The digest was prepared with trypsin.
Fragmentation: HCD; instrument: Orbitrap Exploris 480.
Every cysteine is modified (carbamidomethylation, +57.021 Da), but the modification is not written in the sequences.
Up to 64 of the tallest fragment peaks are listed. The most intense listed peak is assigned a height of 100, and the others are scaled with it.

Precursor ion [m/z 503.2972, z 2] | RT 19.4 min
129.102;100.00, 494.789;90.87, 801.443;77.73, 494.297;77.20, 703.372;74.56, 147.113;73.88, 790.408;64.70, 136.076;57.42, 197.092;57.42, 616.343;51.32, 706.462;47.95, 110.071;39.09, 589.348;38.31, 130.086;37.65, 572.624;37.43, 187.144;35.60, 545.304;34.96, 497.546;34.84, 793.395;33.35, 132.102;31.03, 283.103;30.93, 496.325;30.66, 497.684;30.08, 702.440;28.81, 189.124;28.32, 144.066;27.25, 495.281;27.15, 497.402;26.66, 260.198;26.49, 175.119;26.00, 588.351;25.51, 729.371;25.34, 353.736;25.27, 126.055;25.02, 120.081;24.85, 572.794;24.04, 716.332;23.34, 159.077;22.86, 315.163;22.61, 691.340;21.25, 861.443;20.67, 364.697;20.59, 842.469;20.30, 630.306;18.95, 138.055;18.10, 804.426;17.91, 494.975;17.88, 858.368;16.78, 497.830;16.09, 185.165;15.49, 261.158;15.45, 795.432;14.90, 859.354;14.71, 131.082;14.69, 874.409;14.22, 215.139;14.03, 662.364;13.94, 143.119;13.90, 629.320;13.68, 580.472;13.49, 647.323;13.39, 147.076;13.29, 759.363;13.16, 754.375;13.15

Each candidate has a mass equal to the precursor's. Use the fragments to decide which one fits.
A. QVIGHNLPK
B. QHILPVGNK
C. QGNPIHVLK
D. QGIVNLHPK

Option C. Matching the b and y ions to the spectrum gives 1 for A, 3 for B, 6 for C and 1 for D.

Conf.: 99%
Assignments: 129.102 -> y1-H2O | 494.789 -> prec-NH3++ | 494.297 -> prec-H2O++ | 147.113 -> y1 | 706.462 -> y6 | 110.071 -> imm H | 130.086 -> y1-NH3 | 283.103 -> b3-NH3 | 496.325 -> y4 | 260.198 -> y2 | 729.371 -> b7-NH3 | 353.736 -> y6++ | 315.163 -> b6-H2O++ | 364.697 -> b7-H2O++ | 630.306 -> b6-NH3 | 629.320 -> b6-H2O | 647.323 -> b6